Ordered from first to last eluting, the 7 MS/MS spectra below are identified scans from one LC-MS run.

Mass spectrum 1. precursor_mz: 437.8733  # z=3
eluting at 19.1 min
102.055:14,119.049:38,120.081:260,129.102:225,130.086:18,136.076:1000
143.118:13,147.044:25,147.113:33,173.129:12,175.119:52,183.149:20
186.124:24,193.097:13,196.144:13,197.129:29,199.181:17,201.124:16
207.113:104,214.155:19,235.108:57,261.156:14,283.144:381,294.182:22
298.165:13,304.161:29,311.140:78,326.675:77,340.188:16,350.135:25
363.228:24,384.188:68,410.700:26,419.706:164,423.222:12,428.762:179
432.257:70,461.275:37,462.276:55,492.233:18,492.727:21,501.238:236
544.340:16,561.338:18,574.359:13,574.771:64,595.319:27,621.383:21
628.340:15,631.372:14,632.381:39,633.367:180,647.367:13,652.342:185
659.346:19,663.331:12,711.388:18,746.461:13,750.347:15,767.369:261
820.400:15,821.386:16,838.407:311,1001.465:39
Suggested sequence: YFYADGYKER - almost certain
Mods: none
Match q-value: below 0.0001
Protein match: Phosphoribosylaminoimidazole-succinocarboxamide synthase (purC, F0REJ8)
Peak identities:
102.055: E immonium
120.081: F immonium
136.076: Y immonium
175.119: y1
207.113: internal YA-CO
235.108: internal YA
283.144: a2
298.165: y4++
304.161: y2
311.140: b2
326.675: y5++
350.135: internal YAD
384.188: y6++
410.700: y7-H2O++
419.706: y7++
432.257: y3
492.233: y8-H2O++
492.727: y8-NH3++
501.238: y8++
574.771: y9++
595.319: y4
652.342: y5
750.347: y6-NH3
767.369: y6
820.400: y7-H2O
821.386: y7-NH3
838.407: y7
1001.465: y8

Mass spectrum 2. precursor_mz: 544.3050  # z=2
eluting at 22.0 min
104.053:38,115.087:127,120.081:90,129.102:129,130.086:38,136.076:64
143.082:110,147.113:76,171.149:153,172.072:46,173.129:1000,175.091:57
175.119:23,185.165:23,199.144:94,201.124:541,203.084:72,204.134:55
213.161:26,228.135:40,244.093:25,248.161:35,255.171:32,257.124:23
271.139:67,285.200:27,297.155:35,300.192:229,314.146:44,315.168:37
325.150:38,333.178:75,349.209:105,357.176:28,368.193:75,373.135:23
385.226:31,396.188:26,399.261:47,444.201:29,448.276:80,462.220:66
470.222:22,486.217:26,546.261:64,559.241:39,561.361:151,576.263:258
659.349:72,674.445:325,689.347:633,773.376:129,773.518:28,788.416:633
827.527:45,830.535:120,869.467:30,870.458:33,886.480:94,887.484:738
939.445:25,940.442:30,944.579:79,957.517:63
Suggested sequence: SIVVLNEEGK - almost certain
Mods: none
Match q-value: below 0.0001
Protein match: Thiol peroxidase (tpx, F0RDA7)
Peak identities:
129.102: y1-H2O
130.086: y1-NH3
147.113: y1
171.149: internal VV-CO
173.129: a2
185.165: internal IV-CO
199.144: internal VV
201.124: b2
204.134: y2
213.161: internal IV
228.135: internal LN
244.093: internal NE
300.192: b3
315.168: y3-H2O
333.178: y3
357.176: internal LNE
373.135: internal NEE
399.261: b4
462.220: y4
486.217: internal LNEE
559.241: y5-NH3
576.263: y5
689.347: y6
788.416: y7
869.467: y8-H2O
870.458: y8-NH3
887.484: y8
Likely interfering peptide: MALNLNEQR/2 at m/z 544.78, with y1 175.119, b2 203.084, y4 546.261, y5 659.349, y7 886.480, y8 957.517

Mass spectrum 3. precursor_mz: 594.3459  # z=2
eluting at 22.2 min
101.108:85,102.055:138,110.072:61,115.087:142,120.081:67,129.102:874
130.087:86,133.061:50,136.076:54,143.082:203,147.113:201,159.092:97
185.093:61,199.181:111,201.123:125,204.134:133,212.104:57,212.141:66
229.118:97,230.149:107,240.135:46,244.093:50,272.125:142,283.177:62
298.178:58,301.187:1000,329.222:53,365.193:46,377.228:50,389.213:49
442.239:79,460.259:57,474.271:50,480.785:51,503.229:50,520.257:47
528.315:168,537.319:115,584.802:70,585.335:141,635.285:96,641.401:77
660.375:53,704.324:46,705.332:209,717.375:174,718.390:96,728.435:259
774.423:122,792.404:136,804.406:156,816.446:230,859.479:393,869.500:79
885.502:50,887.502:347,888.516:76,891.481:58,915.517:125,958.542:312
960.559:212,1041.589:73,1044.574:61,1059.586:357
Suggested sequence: KTVMSIGGLPGK - almost certain
Mods: none
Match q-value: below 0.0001
Protein match: DNA gyrase subunit B (gyrB, F0RGC0)
Peak identities:
101.108: a1
129.102: y1-H2O
130.087: y1-NH3
147.113: y1
201.123: internal TV
204.134: y2
212.141: b2-H2O
230.149: b2
283.177: y3-H2O
301.187: y3
329.222: b3
460.259: b4
528.315: y6
585.335: precursor-H2O++
641.401: y7
660.375: b6
728.435: y8
774.423: b8
859.479: y9
869.500: b9-H2O
887.502: b9
958.542: y10
1041.589: b11
1059.586: y11
Likely interfering peptide: AAEVVNDIVEK/2 at m/z 593.82, with b2 143.082, b3 272.125, y6 717.375, y7 816.446, y8 915.517

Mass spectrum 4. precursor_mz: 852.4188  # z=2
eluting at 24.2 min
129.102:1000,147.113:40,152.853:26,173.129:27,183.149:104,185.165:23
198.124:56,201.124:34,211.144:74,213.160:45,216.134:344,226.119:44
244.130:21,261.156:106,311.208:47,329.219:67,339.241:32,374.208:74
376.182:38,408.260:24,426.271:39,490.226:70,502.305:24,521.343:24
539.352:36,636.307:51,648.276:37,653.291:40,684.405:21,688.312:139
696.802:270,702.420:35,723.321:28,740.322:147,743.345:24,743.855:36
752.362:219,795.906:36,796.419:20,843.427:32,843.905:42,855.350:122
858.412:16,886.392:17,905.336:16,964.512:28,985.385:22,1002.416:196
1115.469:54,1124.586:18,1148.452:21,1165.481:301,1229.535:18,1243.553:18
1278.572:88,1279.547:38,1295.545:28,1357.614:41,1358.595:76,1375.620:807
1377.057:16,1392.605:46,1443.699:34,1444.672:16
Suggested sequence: LSKPIYFDSYNDNK - almost certain
Mods: none
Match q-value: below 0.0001
Protein match: sulfate adenylyltransferase (Celly_1971, F0RD92)
Peak identities:
129.102: y1-H2O
147.113: y1
173.129: a2
183.149: internal PI-CO
198.124: internal SK-H2O
201.124: b2
211.144: internal PI
216.134: internal SK
244.130: y2-NH3
261.156: y2
311.208: b3-H2O
329.219: b3
339.241: internal KPI
374.208: internal PIY
376.182: y3
408.260: b4-H2O
426.271: b4
490.226: y4
502.305: internal KPIY
521.343: b5-H2O
539.352: b5
636.307: internal PIYFD
653.291: y5
684.405: b6-H2O
688.312: y11++
702.420: b6
740.322: y6
752.362: y12++
843.905: precursor-NH3++
855.350: y7
964.512: b8
985.385: y8-NH3
1002.416: y8
1148.452: y9-NH3
1165.481: y9
1278.572: y10
1357.614: y11-H2O
1358.595: y11-NH3
1375.620: y11

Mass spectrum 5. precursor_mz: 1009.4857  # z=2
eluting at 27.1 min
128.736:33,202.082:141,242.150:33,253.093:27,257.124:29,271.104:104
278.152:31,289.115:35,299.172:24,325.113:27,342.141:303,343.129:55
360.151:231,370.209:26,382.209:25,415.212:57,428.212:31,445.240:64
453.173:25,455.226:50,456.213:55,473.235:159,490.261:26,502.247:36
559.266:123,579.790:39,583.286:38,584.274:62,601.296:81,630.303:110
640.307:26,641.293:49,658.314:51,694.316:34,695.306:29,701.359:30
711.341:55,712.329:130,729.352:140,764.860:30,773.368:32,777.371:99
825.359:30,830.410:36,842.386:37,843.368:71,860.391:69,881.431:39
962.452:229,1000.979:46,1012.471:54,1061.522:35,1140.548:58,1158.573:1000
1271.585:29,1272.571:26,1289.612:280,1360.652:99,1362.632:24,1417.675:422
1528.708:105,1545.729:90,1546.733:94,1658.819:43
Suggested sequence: NSSALQGAMPVGQFAGSHMK - almost certain
Mods: none
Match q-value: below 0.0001
Protein match: Putative aminopeptidase (Celly_0601, F0RAP3)
Peak identities:
202.082: b2
242.150: internal LQ
257.124: internal QGA
271.104: b3-H2O
278.152: y2
289.115: b3
299.172: internal LQG
342.141: b4-H2O
360.151: b4
370.209: internal ALQG
382.209: internal PVGQ
415.212: y3
445.240: a5
455.226: b5-H2O
456.213: b5-NH3
473.235: b5
502.247: y4
559.266: y5
579.790: y11++
583.286: b6-H2O
584.274: b6-NH3
601.296: b6
630.303: y6
640.307: b7-H2O
641.293: b7-NH3
658.314: b7
701.359: a8
711.341: b8-H2O
712.329: b8-NH3
729.352: b8
764.860: y15-NH3++
773.368: y15++
777.371: y7
842.386: b9-H2O
843.368: b9-NH3
860.391: b9
962.452: y9
1061.522: y10
1158.573: y11
1289.612: y12
1360.652: y13
1417.675: y14
1528.708: y15-NH3
1545.729: y15
1546.733: y15 isotope
1658.819: y16

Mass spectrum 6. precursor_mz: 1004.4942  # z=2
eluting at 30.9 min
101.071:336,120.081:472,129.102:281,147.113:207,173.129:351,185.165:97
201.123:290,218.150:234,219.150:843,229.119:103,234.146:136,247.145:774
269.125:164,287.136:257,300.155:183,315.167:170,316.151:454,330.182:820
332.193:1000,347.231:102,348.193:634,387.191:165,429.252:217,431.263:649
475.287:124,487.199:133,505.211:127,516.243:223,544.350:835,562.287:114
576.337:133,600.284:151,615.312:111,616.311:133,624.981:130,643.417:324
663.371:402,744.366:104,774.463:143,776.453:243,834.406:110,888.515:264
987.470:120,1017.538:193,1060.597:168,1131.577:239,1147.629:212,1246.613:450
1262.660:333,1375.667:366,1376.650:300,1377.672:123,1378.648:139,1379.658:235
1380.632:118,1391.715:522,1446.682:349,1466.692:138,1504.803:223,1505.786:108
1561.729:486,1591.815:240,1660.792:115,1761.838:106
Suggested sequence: FVTVDAEDNENMVLVNAK - almost certain
Mods: none
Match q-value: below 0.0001
Protein match: Helix-turn-helix domain protein (Celly_2786, F0RB26)
Peak identities:
120.081: F immonium
129.102: y1-H2O
147.113: y1
201.123: y2-NH3
218.150: y2
219.150: a2
247.145: b2
315.167: y3-NH3
316.151: internal TVD
330.182: b3-H2O
332.193: y3
348.193: b3
387.191: internal TVDA
429.252: b4-H2O
431.263: y4
544.350: y5
562.287: b5
615.312: b6-H2O
643.417: y6
744.366: b7-H2O
774.463: y7
1017.538: y9
1131.577: y10
1246.613: y11
1375.667: y12
1446.682: y13
1561.729: y14
1660.792: y15
1761.838: y16

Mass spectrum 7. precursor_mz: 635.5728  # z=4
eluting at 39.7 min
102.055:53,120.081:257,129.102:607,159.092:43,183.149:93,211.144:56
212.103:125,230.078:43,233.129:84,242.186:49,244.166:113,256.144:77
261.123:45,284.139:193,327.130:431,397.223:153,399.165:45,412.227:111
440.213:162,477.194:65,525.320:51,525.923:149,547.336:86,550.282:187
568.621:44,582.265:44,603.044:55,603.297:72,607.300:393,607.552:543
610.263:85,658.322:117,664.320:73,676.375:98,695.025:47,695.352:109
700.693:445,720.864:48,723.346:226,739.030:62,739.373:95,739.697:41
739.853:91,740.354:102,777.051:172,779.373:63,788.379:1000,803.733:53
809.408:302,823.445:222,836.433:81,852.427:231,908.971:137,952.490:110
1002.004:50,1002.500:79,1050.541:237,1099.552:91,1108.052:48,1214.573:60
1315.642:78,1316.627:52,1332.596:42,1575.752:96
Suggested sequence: LPNDPWLKPYTDFEFERFPK - almost certain
Mods: none
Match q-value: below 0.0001
Protein match: Ferrochelatase (hemH, F0R9N5)
Peak identities:
102.055: E immonium
120.081: F immonium
129.102: y1-H2O
159.092: W immonium
183.149: a2
211.144: b2
212.103: internal PN
230.078: internal ND
233.129: internal PY-CO
242.186: internal LK
244.166: y2
256.144: internal PW-CO
261.123: internal PY
284.139: internal PW
327.130: internal PND
397.223: internal PWL
399.165: internal DPW
412.227: y6++
440.213: b4
525.320: internal PWLK
525.923: y12+++
547.336: y4
550.282: y8++
568.621: y13+++
607.300: y19++++
607.552: y19++++ isotope
610.263: internal PNDPW
658.322: y10++
676.375: y5
695.352: a6
700.693: y16+++
720.864: b12++
723.346: b6
739.030: y17+++
739.853: y11++
740.354: y11++ isotope
777.051: y18+++
779.373: y12-H2O++
788.379: y12++
809.408: y19+++
823.445: y6
836.433: b7
852.427: y13++
908.971: y14++
952.490: y7
1002.004: y15++
1002.500: y15++ isotope
1050.541: y16++
1099.552: y8
1108.052: y17++
1214.573: y9
1315.642: y10
1575.752: y12

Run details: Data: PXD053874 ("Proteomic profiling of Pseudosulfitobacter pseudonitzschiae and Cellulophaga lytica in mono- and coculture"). Species in the dataset: Cellulophaga lytica and Pseudosulfitobacter pseudonitzschiae. The sample: material: cells from agar colonies; medium: RMAR agar (1.2% agar). The proteins were cleaved with trypsin. The spectra come from Orbitrap Exploris 480, and fragmentation was by HCD.